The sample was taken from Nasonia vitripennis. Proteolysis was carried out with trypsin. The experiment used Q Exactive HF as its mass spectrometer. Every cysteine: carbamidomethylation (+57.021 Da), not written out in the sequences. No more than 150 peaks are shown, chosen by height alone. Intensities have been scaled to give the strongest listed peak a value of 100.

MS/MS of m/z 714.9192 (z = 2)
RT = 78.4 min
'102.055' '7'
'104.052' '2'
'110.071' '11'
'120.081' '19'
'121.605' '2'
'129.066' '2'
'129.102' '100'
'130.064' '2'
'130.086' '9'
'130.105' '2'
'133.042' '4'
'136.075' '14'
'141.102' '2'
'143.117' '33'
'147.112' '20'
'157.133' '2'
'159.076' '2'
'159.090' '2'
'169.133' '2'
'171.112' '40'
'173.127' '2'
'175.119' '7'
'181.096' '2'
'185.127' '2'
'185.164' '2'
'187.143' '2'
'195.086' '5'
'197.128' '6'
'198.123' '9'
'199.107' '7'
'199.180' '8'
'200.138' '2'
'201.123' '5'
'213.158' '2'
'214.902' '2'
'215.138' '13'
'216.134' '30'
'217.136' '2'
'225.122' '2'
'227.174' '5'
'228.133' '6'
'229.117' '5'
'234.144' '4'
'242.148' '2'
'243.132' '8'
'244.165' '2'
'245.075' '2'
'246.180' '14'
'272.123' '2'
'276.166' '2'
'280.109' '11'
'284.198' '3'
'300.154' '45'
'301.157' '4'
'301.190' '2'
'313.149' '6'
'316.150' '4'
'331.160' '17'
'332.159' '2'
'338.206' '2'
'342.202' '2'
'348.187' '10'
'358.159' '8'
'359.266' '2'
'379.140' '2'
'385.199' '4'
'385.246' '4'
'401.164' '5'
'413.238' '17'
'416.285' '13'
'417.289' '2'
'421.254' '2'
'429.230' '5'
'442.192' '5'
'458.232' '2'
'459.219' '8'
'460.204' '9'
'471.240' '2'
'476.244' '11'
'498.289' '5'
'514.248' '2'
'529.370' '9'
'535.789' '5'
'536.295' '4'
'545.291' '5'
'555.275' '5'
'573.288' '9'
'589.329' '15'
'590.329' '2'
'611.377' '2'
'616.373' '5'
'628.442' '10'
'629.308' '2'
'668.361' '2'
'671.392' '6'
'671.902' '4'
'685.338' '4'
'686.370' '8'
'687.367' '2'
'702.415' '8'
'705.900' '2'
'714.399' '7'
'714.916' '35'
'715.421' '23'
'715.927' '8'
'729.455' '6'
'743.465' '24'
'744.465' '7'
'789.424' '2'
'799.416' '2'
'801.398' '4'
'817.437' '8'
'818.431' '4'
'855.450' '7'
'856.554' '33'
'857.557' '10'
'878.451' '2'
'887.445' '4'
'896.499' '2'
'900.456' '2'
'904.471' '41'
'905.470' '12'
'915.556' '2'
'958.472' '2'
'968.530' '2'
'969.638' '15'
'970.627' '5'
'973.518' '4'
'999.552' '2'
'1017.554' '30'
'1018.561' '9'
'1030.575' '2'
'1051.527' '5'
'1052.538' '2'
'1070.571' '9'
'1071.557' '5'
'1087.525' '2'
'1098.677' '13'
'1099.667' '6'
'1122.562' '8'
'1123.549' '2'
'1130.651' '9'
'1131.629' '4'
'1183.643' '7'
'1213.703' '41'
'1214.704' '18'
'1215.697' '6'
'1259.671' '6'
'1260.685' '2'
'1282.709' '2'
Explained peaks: 147.112 y1 +K, 246.180 y2 +V, 359.266 y3 +I, 416.285 y4 +G, 529.370 y5 +L, 628.442 y6 +V, 743.465 y7 +D, 856.554 y8 +I, 969.638 y9 +L, 1098.677 y10 +E, 1213.703 y11 +D, 216.134 b2 +SK, 331.160 b3 +D, 460.204 b4 +E, 573.288 b5 +L, 686.370 b6 +I, 801.398 b7 +D, 900.456 b8 +V, 1070.571 b10 +LG, 535.789 b10++, 1183.643 b11 +I, 1282.709 b12 +V, 129.102 y1-H2O, 130.086 y1-NH3, 198.123 b2-H2O, 199.107 b2-NH3, 313.149 b3-H2O, 442.192 b4-H2O, 555.275 b5-H2O, 668.361 b6-H2O, 545.291 a5, 714.916 precursor++, 284.198 internal-LGI, 342.202 internal-LID, 358.159 internal-DEL, 102.055 immonium E, 130.105 y1-H2O M+1, 217.136 b2 M+1, 417.289 y4 M+1, 536.295 b10++ M+1, 715.421 precursor++ M+1, 715.927 precursor++ M+2, 744.465 y7 M+1, 857.557 y8 M+1, 1214.704 y11 M+1, 1215.697 y11 M+2
Possible identities: {"SKDELIDVLGIVK": "near certain, 99%"}
Modified residues: none | Chemical formula: C64H113N15O21 | Mass error: +0.2 ppm | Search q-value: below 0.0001 | Source protein: Replication protein A subunit (A0A7M7PZZ0) | Location: 300-312 | Protein's organism: Nasonia vitripennis
Apparently also in the isolation window: AVEILSDIIQNSK (2+, m/z 715.40): 171.112 b2, 234.144 y2, 300.154 b3, 348.187 y3, 413.238 b4, 476.244 y4, 589.329 y5, 702.415 y6, 817.437 y7, 904.471 y8, 1017.554 y9